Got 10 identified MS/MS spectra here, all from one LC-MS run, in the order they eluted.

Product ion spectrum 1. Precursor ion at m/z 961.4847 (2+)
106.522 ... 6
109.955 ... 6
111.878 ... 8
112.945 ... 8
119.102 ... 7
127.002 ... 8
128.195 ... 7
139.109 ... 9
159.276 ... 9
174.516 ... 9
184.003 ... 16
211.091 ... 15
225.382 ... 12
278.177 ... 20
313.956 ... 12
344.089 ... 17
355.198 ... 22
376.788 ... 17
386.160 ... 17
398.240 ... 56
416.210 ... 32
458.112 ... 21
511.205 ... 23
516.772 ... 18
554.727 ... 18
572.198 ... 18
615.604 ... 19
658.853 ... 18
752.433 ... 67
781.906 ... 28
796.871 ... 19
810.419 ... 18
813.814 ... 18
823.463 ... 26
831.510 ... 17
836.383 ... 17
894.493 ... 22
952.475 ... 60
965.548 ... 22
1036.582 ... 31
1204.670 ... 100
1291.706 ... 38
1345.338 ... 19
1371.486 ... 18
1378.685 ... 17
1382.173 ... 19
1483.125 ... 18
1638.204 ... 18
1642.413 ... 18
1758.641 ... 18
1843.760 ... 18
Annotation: 355.20 -> PEK internal, 398.24 -> y4, 752.43 -> y7, 781.91 -> y17^2+, 810.42 -> y18^2+, 823.46 -> y8, 894.49 -> y9, 952.48 -> precursor-H2O^2+, 965.55 -> y10, 1036.58 -> y11, 1204.67 -> y13, 1291.71 -> y14
First choice: QSSGPSSSPAAAAAPEKPGPK (prob. 99%)

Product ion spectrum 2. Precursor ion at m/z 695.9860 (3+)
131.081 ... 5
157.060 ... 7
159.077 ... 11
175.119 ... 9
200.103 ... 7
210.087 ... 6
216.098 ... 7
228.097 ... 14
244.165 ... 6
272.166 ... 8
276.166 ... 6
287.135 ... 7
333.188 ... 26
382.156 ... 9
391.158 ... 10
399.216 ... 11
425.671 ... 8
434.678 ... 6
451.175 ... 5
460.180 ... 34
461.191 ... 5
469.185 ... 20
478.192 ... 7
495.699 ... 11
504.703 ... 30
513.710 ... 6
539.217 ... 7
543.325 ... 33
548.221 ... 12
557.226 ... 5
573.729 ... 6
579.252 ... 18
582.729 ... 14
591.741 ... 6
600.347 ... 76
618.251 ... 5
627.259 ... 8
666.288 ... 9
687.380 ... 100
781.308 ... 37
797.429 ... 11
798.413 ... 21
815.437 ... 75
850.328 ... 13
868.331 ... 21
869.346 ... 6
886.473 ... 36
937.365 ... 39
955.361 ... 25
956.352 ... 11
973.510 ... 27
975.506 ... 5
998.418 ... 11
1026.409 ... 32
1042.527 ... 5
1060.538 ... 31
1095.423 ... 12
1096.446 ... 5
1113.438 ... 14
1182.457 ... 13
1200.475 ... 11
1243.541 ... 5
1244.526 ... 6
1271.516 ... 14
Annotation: 131.08 -> SA-CO internal, 159.08 -> SA internal, 175.12 -> y1, 200.10 -> AQ internal, 216.10 -> QS internal, 272.17 -> y5^2+, 276.17 -> y2, 287.14 -> SAQ internal, 333.19 -> y3, 382.16 -> b7-H2O^2+, 391.16 -> b7^2+, 399.22 -> y8-H2O^2+, 425.67 -> b8-H2O^2+, 434.68 -> b8^2+, 469.19 -> b9-H2O^2+, 478.19 -> b9^2+, 504.70 -> b10-H2O^2+, 513.71 -> b10^2+, 543.33 -> y5, 548.22 -> b11-H2O^2+, 557.23 -> b11^2+, 579.25 -> b5, 591.74 -> b12-H2O^2+, 600.35 -> y6, 627.26 -> b13-H2O^2+, 666.29 -> b6, 687.38 -> y7, 781.31 -> b7, 797.43 -> y8-H2O, 798.41 -> y8-NH3, 815.44 -> y8, 850.33 -> b8-H2O, 886.47 -> y9, 937.37 -> b9-H2O, 973.51 -> y10, 998.42 -> a10, 1026.41 -> b10, 1042.53 -> y11-H2O, 1060.54 -> y11, 1095.42 -> b11-H2O, 1113.44 -> b11, 1182.46 -> b12-H2O, 1200.48 -> b12, 1271.52 -> b13
First choice: RYSGDSDSSASSAQSGPLGTR (prob. 99%)

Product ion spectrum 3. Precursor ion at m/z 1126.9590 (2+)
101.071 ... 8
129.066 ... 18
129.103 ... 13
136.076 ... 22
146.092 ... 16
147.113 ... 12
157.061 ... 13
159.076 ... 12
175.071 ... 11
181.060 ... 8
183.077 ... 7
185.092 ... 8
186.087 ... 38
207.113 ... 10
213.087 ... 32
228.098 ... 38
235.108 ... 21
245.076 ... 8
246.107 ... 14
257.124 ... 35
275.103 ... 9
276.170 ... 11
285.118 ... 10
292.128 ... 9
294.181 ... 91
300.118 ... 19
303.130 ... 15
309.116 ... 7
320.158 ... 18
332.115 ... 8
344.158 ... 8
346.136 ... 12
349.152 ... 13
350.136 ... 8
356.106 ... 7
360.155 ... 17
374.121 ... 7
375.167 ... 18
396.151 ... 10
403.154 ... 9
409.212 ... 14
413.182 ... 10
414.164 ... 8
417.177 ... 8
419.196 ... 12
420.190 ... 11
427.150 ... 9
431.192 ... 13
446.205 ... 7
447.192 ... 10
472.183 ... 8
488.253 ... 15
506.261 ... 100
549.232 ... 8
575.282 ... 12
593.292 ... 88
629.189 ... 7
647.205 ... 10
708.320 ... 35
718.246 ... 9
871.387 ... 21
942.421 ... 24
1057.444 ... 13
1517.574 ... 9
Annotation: 101.07 -> immonium Q, 129.07 -> AG internal, 129.10 -> y1-H2O, 136.08 -> immonium Y, 147.11 -> y1, 157.06 -> b2-H2O, 159.08 -> SA internal, 175.07 -> b2, 185.09 -> SP internal, 186.09 -> GQ internal, 207.11 -> YA-CO internal, 213.09 -> PD internal, 228.10 -> b3-H2O, 235.11 -> YA internal, 245.08 -> DE internal, 246.11 -> b3, 257.12 -> AGQ internal, 276.17 -> y2-H2O, 285.12 -> b4-H2O, 292.13 -> QY internal, 294.18 -> y2, 300.12 -> DSP internal, 303.13 -> b4, 344.16 -> SAGQ internal, 349.15 -> GQY internal, 350.14 -> DAY internal, 356.11 -> DEE-H2O internal, 360.16 -> PDF internal, 374.12 -> DEE internal, 409.21 -> y3, 413.18 -> b5-H2O, 414.16 -> b5-NH3, 420.19 -> AGQY internal, 431.19 -> b5, 488.25 -> y4-H2O, 506.26 -> y4, 575.28 -> y5-H2O, 593.29 -> y5, 708.32 -> y6, 871.39 -> y7, 942.42 -> y8, 1057.44 -> y9
First choice: SSAGQYAASDEEDAYDSPDFK (prob. 99%)

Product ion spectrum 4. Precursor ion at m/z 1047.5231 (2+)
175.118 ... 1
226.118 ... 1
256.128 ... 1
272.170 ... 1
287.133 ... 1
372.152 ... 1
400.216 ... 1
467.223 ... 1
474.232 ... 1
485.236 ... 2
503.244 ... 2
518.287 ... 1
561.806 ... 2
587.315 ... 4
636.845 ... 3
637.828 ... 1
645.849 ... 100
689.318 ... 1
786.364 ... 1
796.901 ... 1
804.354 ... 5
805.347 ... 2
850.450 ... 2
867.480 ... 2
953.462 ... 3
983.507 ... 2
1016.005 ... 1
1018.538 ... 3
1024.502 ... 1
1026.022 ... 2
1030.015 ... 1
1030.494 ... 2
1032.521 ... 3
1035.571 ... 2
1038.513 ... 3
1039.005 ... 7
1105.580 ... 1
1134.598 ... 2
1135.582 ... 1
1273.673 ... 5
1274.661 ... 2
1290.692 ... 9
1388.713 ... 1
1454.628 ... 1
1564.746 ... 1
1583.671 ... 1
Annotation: 175.12 -> y1, 256.13 -> PAS internal, 272.17 -> y2, 372.15 -> b5-H2O, 474.23 -> SSLW internal, 485.24 -> b6-H2O, 503.24 -> b6, 518.29 -> y10^2+, 561.81 -> y11^2+, 636.85 -> y13-H2O^2+, 645.85 -> y13^2+, 689.32 -> b7, 804.35 -> b8, 850.45 -> y8-NH3, 867.48 -> y8, 1018.54 -> y10-NH3, 1035.57 -> y10, 1038.51 -> precursor-H2O^2+, 1039.01 -> precursor-NH3^2+, 1105.58 -> y11-NH3, 1273.67 -> y13-NH3, 1290.69 -> y13, 1388.71 -> y14-NH3
First choice: SGASSLWDPASPAPTSGPRPR (prob. 90%)

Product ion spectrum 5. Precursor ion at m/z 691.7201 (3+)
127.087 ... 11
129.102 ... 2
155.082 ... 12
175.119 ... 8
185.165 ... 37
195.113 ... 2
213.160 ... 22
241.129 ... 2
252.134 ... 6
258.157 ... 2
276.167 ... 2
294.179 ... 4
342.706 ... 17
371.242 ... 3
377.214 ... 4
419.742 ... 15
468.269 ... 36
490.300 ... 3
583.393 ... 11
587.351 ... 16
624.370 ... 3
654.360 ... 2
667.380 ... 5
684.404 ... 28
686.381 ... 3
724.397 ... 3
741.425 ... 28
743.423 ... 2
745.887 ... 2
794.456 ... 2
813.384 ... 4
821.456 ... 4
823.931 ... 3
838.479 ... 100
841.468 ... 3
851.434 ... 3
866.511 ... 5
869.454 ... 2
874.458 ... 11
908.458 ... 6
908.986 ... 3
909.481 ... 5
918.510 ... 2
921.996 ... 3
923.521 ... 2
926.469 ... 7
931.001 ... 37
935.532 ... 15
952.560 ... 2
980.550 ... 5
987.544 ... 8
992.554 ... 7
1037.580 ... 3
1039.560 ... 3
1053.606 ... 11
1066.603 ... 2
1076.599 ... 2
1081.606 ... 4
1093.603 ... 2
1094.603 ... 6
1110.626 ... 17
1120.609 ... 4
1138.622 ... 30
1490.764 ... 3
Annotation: 127.09 -> PG-CO internal, 155.08 -> PG internal, 175.12 -> y1, 185.17 -> a2, 195.11 -> PP internal, 213.16 -> b2, 252.13 -> GPP internal, 258.16 -> y2-H2O, 276.17 -> y2, 294.18 -> y5^2+, 342.71 -> y6^2+, 371.24 -> LTR internal, 377.21 -> y3, 419.74 -> y8^2+, 468.27 -> y9^2+, 490.30 -> y4, 583.39 -> b5, 587.35 -> y5, 667.38 -> y6-NH3, 684.40 -> y6, 724.40 -> y7-NH3, 741.43 -> y7, 745.89 -> y16^2+, 821.46 -> y8-NH3, 823.93 -> y17^2+, 838.48 -> y8, 866.51 -> b8, 874.46 -> y18^2+, 918.51 -> y9-NH3, 922.00 -> y19-H2O^2+, 931.00 -> y19^2+, 935.53 -> y9, 952.56 -> a10, 980.55 -> b10, 987.54 -> y20^2+, 992.55 -> y10, 1053.61 -> a11, 1081.61 -> b11, 1093.60 -> y11, 1110.63 -> a12, 1120.61 -> b12-H2O, 1138.62 -> b12, 1490.76 -> y16
First choice: VLLTRPGEGGTGPPGPPLTTR (prob. 99%)

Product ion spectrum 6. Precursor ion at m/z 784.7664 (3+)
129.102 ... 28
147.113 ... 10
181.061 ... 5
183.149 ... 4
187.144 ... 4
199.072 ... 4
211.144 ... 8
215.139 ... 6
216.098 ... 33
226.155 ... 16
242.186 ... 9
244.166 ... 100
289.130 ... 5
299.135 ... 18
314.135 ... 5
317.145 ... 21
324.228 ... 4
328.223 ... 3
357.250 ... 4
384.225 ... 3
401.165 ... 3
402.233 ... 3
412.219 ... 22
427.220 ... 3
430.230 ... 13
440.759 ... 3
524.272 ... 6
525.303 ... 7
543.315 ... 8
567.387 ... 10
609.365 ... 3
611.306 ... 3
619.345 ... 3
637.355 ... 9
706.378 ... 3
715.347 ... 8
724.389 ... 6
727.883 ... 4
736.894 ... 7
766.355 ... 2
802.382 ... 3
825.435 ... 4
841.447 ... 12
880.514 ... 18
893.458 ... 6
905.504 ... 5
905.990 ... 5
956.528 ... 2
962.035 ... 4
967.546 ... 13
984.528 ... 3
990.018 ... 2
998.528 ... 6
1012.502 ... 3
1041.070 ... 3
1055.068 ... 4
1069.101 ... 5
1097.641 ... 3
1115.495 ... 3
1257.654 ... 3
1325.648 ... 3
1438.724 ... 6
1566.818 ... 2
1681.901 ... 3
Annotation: 129.10 -> y1-H2O, 147.11 -> y1, 183.15 -> PL-CO internal, 187.14 -> TI-CO internal, 199.07 -> b2-NH3, 211.14 -> PL internal, 215.14 -> TI internal, 216.10 -> b2, 226.16 -> y2-H2O, 242.19 -> LK internal, 244.17 -> y2, 299.14 -> b3-H2O, 314.14 -> PSE internal, 317.15 -> b3, 324.23 -> PLI internal, 328.22 -> TIL internal, 357.25 -> y3, 401.17 -> SPSE internal, 402.23 -> a4, 412.22 -> b4-H2O, 427.22 -> PLSE internal, 430.23 -> b4, 440.76 -> y8^2+, 524.27 -> PSEPL internal, 525.30 -> b5-H2O, 543.32 -> b5, 567.39 -> y5, 637.36 -> PSEPLI internal, 715.35 -> PLSEC[+57.0215]K internal, 727.88 -> b13-H2O^2+, 736.89 -> b13^2+, 841.45 -> y15^2+, 880.51 -> y8, 893.46 -> b16^2+, 962.04 -> y17^2+, 967.55 -> y9, 990.02 -> b18-NH3^2+, 998.53 -> b18^2+, 1055.07 -> b19^2+, 1069.10 -> y19^2+, 1257.65 -> b11, 1566.82 -> y14-H2O
First choice: SQTILKPLSEC[+57.0215]KSPSEPLIPK (prob. 99%)

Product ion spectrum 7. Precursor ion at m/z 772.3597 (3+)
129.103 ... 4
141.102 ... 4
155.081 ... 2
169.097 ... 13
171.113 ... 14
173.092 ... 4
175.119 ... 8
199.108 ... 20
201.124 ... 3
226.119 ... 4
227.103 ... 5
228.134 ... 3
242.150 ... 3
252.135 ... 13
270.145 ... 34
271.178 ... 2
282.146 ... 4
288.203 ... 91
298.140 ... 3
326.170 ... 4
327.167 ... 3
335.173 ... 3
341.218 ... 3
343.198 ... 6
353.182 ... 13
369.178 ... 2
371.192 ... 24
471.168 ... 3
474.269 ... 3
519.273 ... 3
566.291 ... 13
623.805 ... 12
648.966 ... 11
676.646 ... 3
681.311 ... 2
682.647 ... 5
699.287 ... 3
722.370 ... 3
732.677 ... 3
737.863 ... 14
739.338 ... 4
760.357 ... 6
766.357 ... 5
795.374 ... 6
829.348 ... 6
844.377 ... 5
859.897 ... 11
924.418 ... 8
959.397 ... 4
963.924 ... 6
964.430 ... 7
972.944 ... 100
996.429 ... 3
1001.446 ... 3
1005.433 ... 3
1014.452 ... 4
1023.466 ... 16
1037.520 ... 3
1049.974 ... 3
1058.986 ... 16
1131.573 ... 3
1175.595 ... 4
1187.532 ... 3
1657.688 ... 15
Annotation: 141.10 -> PA-CO internal, 155.08 -> AT-H2O internal, 169.10 -> PA internal, 171.11 -> a2, 173.09 -> AT internal, 175.12 -> y1, 199.11 -> b2, 227.10 -> PE internal, 242.15 -> a3, 252.14 -> b3-H2O, 270.15 -> b3, 271.18 -> y2-NH3, 288.20 -> y2, 343.20 -> a4, 353.18 -> b4-H2O, 371.19 -> b4, 474.27 -> y4, 566.29 -> y10^2+, 623.81 -> y11^2+, 682.65 -> y18^3+, 699.29 -> PEEDLD internal, 737.86 -> y13^2+, 766.36 -> precursor-H2O^3+, 795.37 -> y14^2+, 859.90 -> y15^2+, 924.42 -> y16^2+, 964.43 -> y17-NH3^2+, 972.94 -> y17^2+, 1005.43 -> b19-H2O^2+, 1023.47 -> y18^2+, 1049.97 -> y19-H2O^2+, 1058.99 -> y19^2+, 1131.57 -> y10
First choice: TPATPEEDLDDATAREEADLR (prob. 99%)

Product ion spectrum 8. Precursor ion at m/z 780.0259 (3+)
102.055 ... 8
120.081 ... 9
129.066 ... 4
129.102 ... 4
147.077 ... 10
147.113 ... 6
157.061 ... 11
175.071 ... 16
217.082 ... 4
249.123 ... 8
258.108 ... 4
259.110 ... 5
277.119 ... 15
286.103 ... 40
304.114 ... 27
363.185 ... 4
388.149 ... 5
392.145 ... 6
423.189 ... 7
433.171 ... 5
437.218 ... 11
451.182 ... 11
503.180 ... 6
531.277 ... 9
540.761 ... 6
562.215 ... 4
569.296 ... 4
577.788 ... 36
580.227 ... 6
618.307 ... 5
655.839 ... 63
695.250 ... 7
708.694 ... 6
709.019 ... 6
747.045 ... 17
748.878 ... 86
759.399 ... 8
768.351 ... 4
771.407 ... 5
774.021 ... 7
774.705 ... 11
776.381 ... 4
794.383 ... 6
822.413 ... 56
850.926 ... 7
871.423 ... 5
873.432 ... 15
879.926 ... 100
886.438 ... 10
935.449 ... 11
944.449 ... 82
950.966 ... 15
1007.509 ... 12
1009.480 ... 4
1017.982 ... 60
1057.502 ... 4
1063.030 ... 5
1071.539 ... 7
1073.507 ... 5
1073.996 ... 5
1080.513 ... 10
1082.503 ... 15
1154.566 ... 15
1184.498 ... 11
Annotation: 102.06 -> immonium E, 120.08 -> immonium F, 129.10 -> y1-H2O, 147.08 -> a2, 147.11 -> y1, 157.06 -> b2-H2O, 175.07 -> b2, 217.08 -> SE internal, 249.12 -> EF-CO internal, 259.11 -> EF-H2O internal, 277.12 -> EF internal, 286.10 -> b3-H2O, 304.11 -> b3, 363.19 -> y3, 392.15 -> FED internal, 423.19 -> a4, 433.17 -> b4-H2O, 437.22 -> y9^2+, 451.18 -> b4, 531.28 -> y5, 562.22 -> b5-H2O, 577.79 -> y12^2+, 580.23 -> b5, 618.31 -> y6, 655.84 -> y13^2+, 695.25 -> b6, 748.88 -> y14^2+, 774.02 -> precursor-H2O^3+, 776.38 -> y8, 822.41 -> y15^2+, 873.43 -> y9, 879.93 -> y16^2+, 935.45 -> y17-H2O^2+, 944.45 -> y17^2+, 1017.98 -> y18^2+, 1074.00 -> y19-NH3^2+, 1082.50 -> y19^2+, 1154.57 -> y12, 1184.50 -> b9
First choice: SSEFEDFWRPPSPSASPASEK (prob. 99%)

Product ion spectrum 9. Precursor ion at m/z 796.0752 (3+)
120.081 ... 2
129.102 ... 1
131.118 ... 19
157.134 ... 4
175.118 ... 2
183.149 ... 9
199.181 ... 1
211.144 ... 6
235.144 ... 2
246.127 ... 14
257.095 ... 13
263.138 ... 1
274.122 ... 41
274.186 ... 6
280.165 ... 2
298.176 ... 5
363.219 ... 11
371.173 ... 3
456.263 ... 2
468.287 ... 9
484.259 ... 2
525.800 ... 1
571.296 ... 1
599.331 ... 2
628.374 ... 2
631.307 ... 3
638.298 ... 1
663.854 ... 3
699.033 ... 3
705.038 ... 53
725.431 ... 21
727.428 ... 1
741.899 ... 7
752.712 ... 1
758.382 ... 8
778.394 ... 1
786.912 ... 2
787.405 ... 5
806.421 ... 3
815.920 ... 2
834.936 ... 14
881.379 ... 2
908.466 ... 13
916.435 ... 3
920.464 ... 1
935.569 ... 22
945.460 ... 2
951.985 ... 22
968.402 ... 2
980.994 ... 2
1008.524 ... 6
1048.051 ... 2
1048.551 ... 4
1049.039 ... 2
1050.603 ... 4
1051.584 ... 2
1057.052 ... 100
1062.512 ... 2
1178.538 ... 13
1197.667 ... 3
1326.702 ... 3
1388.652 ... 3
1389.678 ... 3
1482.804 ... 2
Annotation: 120.08 -> immonium F, 175.12 -> y1, 183.15 -> PL-CO internal, 211.14 -> PL internal, 246.13 -> a2, 274.12 -> b2, 274.19 -> y2, 280.17 -> PLS-H2O internal, 298.18 -> PLS internal, 363.22 -> y6^2+, 371.17 -> b3, 456.26 -> a4, 468.29 -> y8^2+, 484.26 -> b4, 525.80 -> y9^2+, 571.30 -> b5, 599.33 -> y10^2+, 628.37 -> y5, 631.31 -> PLSFGE internal, 663.85 -> y11^2+, 705.04 -> y19^3+, 725.43 -> y6, 741.90 -> y13^2+, 758.38 -> y20^3+, 806.42 -> y14^2+, 834.94 -> y15^2+, 908.47 -> y16^2+, 935.57 -> y8, 951.99 -> y17^2+, 1008.52 -> y18^2+, 1048.05 -> y19-H2O^2+, 1048.55 -> y19-H2O^2+ isotope, 1050.60 -> y9, 1057.05 -> y19^2+, 1197.67 -> y10, 1326.70 -> y11, 1482.80 -> y13
First choice: LC[+57.0215]PLSFGEGVEFDPLPPKEVR (prob. 99%)

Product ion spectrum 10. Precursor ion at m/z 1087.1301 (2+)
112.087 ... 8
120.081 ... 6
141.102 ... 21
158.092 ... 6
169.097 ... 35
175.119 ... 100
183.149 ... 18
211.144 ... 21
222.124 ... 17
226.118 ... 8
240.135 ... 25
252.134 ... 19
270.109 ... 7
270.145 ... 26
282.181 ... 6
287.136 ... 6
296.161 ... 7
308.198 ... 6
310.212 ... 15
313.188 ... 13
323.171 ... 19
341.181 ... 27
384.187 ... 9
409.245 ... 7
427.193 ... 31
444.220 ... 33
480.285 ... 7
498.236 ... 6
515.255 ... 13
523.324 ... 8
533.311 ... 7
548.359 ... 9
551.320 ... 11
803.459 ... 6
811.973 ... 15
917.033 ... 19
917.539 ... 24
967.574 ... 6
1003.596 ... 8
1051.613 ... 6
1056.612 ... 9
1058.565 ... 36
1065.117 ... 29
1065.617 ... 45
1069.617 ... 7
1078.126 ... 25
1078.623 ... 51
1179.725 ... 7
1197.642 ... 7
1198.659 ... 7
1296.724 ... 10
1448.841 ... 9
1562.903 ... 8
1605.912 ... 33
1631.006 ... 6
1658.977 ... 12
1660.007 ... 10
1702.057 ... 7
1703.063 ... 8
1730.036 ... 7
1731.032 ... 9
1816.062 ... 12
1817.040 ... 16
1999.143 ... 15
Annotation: 112.09 -> immonium R-NH3, 120.08 -> immonium F, 141.10 -> a2, 158.09 -> y1-NH3, 169.10 -> b2, 175.12 -> y1, 183.15 -> PL-CO internal, 211.14 -> PL internal, 222.12 -> b3-H2O, 226.12 -> APG internal, 240.14 -> b3, 252.13 -> PAT-H2O internal, 270.11 -> PGD internal, 270.15 -> PAT internal, 308.20 -> PLP internal, 310.21 -> PLV internal, 313.19 -> a4, 323.17 -> b4-H2O, 341.18 -> b4, 409.25 -> TPLP internal, 427.19 -> y4-NH3, 444.22 -> y4, 480.29 -> PATPL internal, 498.24 -> y5-NH3, 515.26 -> y5, 523.32 -> a6, 533.31 -> b6-H2O, 551.32 -> b6, 803.46 -> y15-NH3^2+, 811.97 -> y15^2+, 917.03 -> y17^2+, 917.54 -> y17^2+ isotope, 967.57 -> y18^2+, 1051.61 -> y20^2+, 1058.57 -> y10, 1078.13 -> precursor-H2O^2+, 1078.62 -> precursor-NH3^2+, 1197.64 -> y11-NH3, 1605.91 -> y15-NH3, 1730.04 -> b17, 1731.03 -> b17 isotope, 1816.06 -> y17-NH3, 1999.14 -> b20
First choice: APATPLPLVVRPLFSVAPGDR (prob. 90%)

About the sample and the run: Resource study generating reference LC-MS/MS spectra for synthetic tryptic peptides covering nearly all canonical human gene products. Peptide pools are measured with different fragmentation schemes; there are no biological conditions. Recorded for this sample: run type: standard. Fragmentation used: HCD. Source: synthetic peptides.